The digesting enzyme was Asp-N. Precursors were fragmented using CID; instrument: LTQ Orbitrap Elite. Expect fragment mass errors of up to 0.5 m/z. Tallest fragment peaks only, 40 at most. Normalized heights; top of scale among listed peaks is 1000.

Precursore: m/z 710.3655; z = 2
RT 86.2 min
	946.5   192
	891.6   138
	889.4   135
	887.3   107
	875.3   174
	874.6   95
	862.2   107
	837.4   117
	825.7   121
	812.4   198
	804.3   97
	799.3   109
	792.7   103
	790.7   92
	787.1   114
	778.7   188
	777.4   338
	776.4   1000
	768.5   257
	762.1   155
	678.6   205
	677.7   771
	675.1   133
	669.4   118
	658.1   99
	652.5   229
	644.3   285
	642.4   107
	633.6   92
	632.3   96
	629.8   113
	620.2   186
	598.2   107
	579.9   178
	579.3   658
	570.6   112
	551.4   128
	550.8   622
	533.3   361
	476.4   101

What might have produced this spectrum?
DFGPGGISGVGSLTR
Match probability: 0.99

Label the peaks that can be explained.
y8 at 776.4, y13++ at 579.3, y12++ at 550.8, y5 at 533.3, y8 iso1 at 777.4, b7 at 644.3, y10 at 946.5, y9 at 889.4, b10 at 887.3, y4 at 476.4, y6 at 632.3

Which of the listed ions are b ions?
b7 and b10.

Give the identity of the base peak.
What appears at m/z 776.4 is y8, namely the last 8 residues (SGVGSLTR), charge 1+.

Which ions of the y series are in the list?
y4, y5, y6, y8, y9, y10, y12 and y13.